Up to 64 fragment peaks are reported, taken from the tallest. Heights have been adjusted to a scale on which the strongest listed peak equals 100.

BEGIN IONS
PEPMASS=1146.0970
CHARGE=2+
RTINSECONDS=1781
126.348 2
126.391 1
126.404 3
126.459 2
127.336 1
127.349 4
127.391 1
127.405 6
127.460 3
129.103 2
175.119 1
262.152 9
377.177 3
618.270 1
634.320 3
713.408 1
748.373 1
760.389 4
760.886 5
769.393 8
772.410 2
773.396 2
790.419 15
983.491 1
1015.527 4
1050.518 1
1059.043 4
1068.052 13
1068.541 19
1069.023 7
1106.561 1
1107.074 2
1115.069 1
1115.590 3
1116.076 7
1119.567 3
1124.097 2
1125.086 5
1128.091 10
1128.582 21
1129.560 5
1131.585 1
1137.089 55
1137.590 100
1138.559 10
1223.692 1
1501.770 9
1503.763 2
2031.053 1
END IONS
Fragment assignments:
y1	175.119
y2	262.152
y3	377.177
y13-H2O++	760.389
y13-NH3++	760.886
y13++	769.393
y7-H2O	772.410
y7-NH3	773.396
y7	790.419
b18++	1015.527
b19-NH3++	1050.518
b19++	1059.043
precursor-H2O++	1137.089
precursor-NH3++	1137.590
b11	1223.692
b13	1501.770
Potential peptides:
* LVNALQDIRAEYDGTVRDSR 90%
Modifications: none
Elemental formula: C96H159N31O34
Bond coverage: 6 of 19
Protein's organism: Methanococcus maripaludis

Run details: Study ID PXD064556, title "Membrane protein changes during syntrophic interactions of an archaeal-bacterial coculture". Species in the dataset: Nitratidesulfovibrio vulgaris str. Hildenborough and Methanococcus maripaludis S2. Proteins were proteolysed with trypsin. Mass spectrometer Orbitrap Exploris 480, fragmentation HCD.